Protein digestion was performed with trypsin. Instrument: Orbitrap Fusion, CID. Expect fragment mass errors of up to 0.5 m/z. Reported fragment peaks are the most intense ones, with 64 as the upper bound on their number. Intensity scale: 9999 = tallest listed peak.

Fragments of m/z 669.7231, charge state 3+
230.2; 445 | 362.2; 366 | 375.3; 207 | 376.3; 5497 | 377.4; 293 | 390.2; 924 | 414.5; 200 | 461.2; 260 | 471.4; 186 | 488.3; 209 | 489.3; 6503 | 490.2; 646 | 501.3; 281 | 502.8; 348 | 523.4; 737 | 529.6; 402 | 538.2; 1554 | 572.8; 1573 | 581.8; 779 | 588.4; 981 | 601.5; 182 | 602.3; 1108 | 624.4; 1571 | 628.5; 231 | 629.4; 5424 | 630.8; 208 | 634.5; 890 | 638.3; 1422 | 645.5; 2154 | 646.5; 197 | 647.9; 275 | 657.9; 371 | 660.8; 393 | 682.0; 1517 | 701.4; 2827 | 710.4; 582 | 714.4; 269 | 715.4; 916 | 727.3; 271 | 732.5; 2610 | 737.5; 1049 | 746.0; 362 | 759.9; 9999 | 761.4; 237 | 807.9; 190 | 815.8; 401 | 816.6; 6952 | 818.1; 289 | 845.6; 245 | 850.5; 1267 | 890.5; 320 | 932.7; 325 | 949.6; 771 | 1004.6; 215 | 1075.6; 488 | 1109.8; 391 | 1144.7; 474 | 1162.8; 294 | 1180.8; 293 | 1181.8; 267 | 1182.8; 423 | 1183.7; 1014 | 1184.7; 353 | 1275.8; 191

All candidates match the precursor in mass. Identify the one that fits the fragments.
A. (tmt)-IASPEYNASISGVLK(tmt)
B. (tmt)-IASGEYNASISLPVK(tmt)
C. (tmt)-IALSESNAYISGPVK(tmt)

Choice A ((tmt)-IASPEYNASISGVLK(tmt)). Ion types: b and y; matched: 16 for A, 6 for B and 4 for C.

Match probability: 0.99
Peak identities: 759.9 (b13^2), 816.6 (b14^2), 489.3 (y2), 376.3 (y1), 629.4 (b10-H2O^2), 701.4 (b12-H2O^2), 732.5 (y5), 645.5 (y4), 572.8 (b9-H2O^2), 538.2 (b8^2), 682.0 (b11^2), 638.3 (b10^2), 588.4 (y3), 715.4 (y5-NH3), 581.8 (b9^2), 490.2 (y2 M+1), 1075.6 (b8), 932.7 (y7), 890.5 (b6), 377.4 (y1 M+1), 501.3 (b3), 727.3 (b5), 714.4 (y5-H2O), 845.6 (y6), 628.5 (y4-NH3), 1004.6 (b7), 646.5 (y4 M+1), 1275.8 (b10), 471.4 (y2-H2O)